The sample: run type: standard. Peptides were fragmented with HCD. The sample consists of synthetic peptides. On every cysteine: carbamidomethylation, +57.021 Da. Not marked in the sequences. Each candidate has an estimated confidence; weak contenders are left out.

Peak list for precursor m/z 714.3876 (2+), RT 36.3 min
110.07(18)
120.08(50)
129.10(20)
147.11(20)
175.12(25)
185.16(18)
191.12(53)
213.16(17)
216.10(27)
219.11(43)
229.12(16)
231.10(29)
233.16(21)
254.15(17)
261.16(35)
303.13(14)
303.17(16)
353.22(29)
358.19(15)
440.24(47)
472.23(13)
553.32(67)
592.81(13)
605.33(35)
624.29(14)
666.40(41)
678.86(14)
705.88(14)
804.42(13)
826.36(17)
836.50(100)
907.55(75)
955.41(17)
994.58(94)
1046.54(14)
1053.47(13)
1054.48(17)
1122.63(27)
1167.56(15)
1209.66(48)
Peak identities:
- y1, 175.12
- y2, 303.17
- y3, 440.24
- y4, 553.32
- y5, 666.40
- y7, 836.50
- y8, 907.55
- y9, 994.58
- y10, 1122.63
- y11, 1209.66
- y11^2, 605.33
- y12^2, 678.86
- b2, 219.11
- a2, 191.12
- parent-17^2, 705.88
- int SQ, 216.10
- Imm-H, 110.07
- Imm-F, 120.08
Top candidate: AFSQSAGLILHQR
Est. probability: 0.99
Calculated monoisotopic mass: 1426.7681 Da
Share of listed intensity explained: 67%
Observed mass: 1426.761 Da
Stretches of unproven order: G7-L8